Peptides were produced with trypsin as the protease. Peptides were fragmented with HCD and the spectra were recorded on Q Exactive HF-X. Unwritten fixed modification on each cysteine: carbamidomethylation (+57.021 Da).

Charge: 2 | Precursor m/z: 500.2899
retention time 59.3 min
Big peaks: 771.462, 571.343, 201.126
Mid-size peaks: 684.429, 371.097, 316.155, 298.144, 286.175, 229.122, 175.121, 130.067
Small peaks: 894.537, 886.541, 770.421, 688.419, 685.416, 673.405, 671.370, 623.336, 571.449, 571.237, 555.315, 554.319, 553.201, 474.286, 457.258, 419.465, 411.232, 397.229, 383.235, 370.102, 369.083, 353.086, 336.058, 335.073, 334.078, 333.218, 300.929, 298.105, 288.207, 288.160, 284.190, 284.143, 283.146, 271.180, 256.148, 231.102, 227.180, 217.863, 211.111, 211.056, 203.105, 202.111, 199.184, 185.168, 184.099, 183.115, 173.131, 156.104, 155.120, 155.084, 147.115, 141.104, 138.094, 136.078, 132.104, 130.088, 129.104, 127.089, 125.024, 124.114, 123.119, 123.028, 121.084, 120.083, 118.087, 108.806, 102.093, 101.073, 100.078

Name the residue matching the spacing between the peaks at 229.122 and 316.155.
The residue matching the gap of 87.033 is serine (S), residue mass 87.032.

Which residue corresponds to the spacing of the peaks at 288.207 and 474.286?
The residue mass of tryptophan (W) is 186.079, which matches the gap of 186.079.

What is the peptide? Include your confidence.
{"DLSIPWIR": "99%"}

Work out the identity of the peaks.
{"175.12": "y1", "288.21": "y2", "474.29": "y3", "571.34": "y4", "286.18": "y4(2+)", "684.43": "y5", "771.46": "y6", "229.12": "b2", "316.16": "b3", "271.18": "y2-NH3", "457.26": "y3-NH3", "554.32": "y4-NH3", "211.11": "b2-H2O", "298.14": "b3-H2O", "411.23": "b4-H2O", "201.13": "a2", "288.16": "a3", "256.15": "int PW-CO", "284.14": "int PW", "397.23": "int IPW"}

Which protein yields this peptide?
Myo-inositol transporter (iolT, A0A2X0S6G9, Brochothrix thermosphacta), residues 254 to 261; number of other genes with the same peptide: 1.

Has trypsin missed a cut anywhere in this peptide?
Count: 0.

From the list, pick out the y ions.
y1, y2, y3, y4, y5 and y6.

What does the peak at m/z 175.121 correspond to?
At m/z 175.121 the ion is y1, which denotes the last residue (R), charge 1+.